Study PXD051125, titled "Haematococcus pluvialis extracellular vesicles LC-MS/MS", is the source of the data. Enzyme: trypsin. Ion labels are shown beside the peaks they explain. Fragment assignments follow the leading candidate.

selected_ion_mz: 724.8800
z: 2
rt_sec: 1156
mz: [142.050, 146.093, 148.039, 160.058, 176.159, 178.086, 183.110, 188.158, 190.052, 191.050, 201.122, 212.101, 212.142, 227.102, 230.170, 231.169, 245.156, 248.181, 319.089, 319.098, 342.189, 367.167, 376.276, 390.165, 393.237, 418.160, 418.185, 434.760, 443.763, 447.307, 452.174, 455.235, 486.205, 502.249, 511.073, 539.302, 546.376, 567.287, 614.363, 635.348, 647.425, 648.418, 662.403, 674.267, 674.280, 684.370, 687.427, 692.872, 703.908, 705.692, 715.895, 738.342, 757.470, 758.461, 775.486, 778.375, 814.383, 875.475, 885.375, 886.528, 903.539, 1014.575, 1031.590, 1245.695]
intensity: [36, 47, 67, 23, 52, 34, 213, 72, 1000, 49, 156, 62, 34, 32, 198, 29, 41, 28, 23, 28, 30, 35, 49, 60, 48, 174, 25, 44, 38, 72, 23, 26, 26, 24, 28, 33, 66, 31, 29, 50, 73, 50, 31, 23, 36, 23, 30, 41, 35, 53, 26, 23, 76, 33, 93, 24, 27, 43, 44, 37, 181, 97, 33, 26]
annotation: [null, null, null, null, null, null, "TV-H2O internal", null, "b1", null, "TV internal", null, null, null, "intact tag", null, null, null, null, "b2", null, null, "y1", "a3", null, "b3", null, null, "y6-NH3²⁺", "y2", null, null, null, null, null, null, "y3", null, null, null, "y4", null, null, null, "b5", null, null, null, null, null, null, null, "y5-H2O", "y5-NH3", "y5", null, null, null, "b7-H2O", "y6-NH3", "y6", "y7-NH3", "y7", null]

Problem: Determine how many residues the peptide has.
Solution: The peptide has 10 residues.

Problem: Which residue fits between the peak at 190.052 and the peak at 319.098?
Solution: A residue mass of 129.043, that of glutamate (E), matches the observed gap of 129.046.

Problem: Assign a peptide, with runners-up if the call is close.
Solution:
#1 [+42.0106]-M[+15.9949]EVQQQTVAK[+229.1629] - 99%